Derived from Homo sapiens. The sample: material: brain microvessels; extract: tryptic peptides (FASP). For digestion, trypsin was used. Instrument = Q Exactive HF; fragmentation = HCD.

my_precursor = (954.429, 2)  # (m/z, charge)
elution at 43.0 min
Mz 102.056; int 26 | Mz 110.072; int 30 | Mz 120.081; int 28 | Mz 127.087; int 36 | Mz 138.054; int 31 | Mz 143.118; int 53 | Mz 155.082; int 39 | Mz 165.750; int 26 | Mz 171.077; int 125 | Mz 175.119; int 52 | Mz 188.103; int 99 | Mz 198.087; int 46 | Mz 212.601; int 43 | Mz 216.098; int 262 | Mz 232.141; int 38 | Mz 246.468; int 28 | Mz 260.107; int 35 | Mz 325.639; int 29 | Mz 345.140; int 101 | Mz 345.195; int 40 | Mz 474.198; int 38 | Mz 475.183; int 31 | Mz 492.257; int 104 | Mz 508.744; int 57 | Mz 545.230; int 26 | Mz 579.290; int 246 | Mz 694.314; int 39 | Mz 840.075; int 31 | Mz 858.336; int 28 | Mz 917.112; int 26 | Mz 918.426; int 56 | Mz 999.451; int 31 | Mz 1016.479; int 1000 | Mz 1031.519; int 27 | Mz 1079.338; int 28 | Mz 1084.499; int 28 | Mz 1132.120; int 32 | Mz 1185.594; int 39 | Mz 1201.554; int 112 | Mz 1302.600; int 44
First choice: NTEFNTGQPPQDSPYGR (firm)
Modifications: none | Chemical formula: C81H118N24O30 | Calculated mass: 1906.8446 Da | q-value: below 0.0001 | Source protein: Phytanoyl-CoA hydroxylase-interacting protein (PHYHIP, Q92561) | Position in protein: 187-203 | Organism: Homo sapiens | Precursor neutral mass: 1906.843 Da | Order not shown by the fragments: N1-T2, F4-N5, G7-Q8, P9-Q11, P14-Y15
Peak identities: 1016.479 y(9), 216.098 b(2), 579.290 y(5), 1201.554 y(11), 492.257 y(4), 345.140 b(3), 188.103 a(2), 508.744 y(9)++, 175.119 y(1), 198.087 b(2)-H2O, 1302.600 y(12), 694.314 y(6), 232.141 y(2), 474.198 b(4)-H2O, 999.451 y(9)-NH3, 475.183 b(4)-NH3, 120.081 imm(F), 102.056 imm(E)